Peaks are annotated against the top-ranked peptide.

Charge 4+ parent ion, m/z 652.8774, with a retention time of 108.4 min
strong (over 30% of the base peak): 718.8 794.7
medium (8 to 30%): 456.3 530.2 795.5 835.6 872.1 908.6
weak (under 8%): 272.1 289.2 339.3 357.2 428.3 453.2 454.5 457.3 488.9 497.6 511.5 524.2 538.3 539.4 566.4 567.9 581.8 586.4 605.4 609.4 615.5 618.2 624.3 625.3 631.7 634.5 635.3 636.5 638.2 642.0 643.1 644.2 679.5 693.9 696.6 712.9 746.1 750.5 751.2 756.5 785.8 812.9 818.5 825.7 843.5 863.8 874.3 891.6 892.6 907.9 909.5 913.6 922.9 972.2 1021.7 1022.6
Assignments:
ion	m/z
y4	456.3
y14^2	794.7
y14^3	530.2
b4	453.2
b9	1021.7
b19^3	718.8
y6-17	625.3
b8-17	891.6
b8 or y16^2	908.6
y4 13C	457.3
b9 13C	1022.6
Call: [Gln->pyro-Glu]-QNNLVKIDIRPLNVPRLVSHATK (75%); else other (25%)

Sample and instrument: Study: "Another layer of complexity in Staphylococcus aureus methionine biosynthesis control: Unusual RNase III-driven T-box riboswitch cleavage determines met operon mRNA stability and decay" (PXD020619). The origin of the sample is Staphylococcus aureus subsp. aureus str. Newman. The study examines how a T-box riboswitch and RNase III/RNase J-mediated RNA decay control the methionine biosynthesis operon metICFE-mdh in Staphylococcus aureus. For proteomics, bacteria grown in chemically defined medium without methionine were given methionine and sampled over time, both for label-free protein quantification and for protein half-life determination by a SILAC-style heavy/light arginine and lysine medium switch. Sample details: strain: Newman; material: cells; medium: chemically defined medium without methionine; treatment: methionine addition after methionine deprivation; dose: 10 mM methionine; time: 240 min after methionine addition; method: Orbitrap Elite, label-free. Digested with trypsin. Fragment ions were generated by CID. Low-resolution MS/MS; allow 0.5 m/z on fragment masses.